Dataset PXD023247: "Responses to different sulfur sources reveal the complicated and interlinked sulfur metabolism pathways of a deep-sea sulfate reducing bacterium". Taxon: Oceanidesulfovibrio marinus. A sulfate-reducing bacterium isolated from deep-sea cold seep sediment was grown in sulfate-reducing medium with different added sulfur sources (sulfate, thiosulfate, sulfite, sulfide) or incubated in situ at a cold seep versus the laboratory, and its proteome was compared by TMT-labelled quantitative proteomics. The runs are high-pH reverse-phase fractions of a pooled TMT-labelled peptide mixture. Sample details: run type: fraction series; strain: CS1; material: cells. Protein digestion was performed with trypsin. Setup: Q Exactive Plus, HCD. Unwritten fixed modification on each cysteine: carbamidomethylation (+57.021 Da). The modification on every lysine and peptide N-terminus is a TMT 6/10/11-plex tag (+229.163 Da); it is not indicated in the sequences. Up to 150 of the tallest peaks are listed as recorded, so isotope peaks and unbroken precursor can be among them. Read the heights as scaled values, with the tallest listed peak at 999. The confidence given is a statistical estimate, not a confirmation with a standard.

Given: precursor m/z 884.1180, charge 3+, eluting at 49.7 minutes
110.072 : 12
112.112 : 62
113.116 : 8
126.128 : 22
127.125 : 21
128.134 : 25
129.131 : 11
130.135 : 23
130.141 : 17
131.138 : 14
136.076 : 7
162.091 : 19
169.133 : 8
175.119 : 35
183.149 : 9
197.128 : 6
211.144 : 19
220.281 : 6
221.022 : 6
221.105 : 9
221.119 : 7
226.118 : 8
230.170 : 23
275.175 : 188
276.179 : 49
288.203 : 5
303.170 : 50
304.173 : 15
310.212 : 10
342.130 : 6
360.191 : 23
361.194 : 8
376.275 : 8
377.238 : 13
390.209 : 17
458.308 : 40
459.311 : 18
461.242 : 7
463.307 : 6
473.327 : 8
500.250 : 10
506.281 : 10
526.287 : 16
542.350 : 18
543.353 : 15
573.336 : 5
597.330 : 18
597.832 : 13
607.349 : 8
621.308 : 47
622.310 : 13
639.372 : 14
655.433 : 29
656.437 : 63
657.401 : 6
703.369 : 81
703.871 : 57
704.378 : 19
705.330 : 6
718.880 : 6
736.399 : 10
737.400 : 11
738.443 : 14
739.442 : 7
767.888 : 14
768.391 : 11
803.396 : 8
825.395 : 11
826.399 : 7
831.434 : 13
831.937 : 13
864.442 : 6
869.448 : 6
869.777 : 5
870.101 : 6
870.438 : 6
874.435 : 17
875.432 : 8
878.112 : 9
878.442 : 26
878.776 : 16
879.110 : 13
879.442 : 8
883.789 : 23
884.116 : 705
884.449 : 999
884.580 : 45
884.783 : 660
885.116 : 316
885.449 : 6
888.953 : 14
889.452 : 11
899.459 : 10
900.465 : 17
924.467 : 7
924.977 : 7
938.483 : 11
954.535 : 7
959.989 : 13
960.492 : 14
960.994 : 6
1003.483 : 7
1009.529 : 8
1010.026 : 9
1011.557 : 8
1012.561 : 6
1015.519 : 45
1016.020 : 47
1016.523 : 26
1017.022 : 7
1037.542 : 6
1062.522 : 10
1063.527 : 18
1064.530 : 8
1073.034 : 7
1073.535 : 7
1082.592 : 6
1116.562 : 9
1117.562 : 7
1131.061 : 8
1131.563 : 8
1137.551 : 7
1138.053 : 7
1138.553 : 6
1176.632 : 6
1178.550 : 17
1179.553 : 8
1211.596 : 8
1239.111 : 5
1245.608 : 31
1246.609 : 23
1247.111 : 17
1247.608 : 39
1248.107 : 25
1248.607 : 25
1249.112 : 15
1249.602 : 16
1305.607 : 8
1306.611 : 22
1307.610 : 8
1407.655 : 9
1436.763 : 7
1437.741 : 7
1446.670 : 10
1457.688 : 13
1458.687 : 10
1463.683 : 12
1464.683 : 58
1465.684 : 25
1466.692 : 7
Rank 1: FEDGFIVRPDELEAAVNENTR (confident)
Modifications: only the fixed ones | Elemental formula: C113[13C]4H181N30[15N]O39 | Explained intensity: 72% | Bond coverage: 16 of 20 | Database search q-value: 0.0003
Assignments:
mz,ion
126.128,tag reporter
127.125,tag reporter
128.134,tag reporter
129.131,tag reporter
130.135,tag reporter
130.141,tag reporter
131.138,tag reporter
175.119,y1
230.170,whole tag
342.130,internal-PDE
377.238,b1
390.209,y3
506.281,b2
597.330,b8^2+
597.832,b8^2+ iso1
621.308,b3
622.310,b3 iso1
703.369,b10^2+
703.871,b10^2+ iso1
704.378,b10^2+ iso2
767.888,b11^2+
768.391,b11^2+ iso1
803.396,y7
825.395,b5
826.399,b5 iso1
874.435,y8
875.432,y8 iso1
878.112,p-H2O^3+
878.442,p-NH3^3+
878.776,p-NH3^3+ iso1
879.110,p-NH3^3+ iso2
879.442,p-NH3^3+ iso3
884.116,p^3+
884.449,p^3+ iso1
884.783,p^3+ iso2
885.116,p^3+ iso3
888.953,b13^2+
889.452,b13^2+ iso1
924.467,b14^2+
938.483,b6
959.989,b15^2+
960.492,b15^2+ iso1
960.994,b15^2+ iso2
1003.483,y9
1009.529,b16^2+
1010.026,b16^2+ iso1
1015.519,y18^2+
1016.020,y18^2+ iso1
1016.523,y18^2+ iso2
1017.022,y18^2+ iso3
1037.542,b7
1073.034,y19^2+
1073.535,y19^2+ iso1
1116.562,y10
1117.562,y10 iso1
1131.061,b18^2+
1131.563,b18^2+ iso1
1137.551,y20^2+
1138.053,y20^2+ iso1
1138.553,y20^2+ iso2
1176.632,b8-NH3
1245.608,y11
1246.609,y11 iso1
1457.688,y13
1458.687,y13 iso1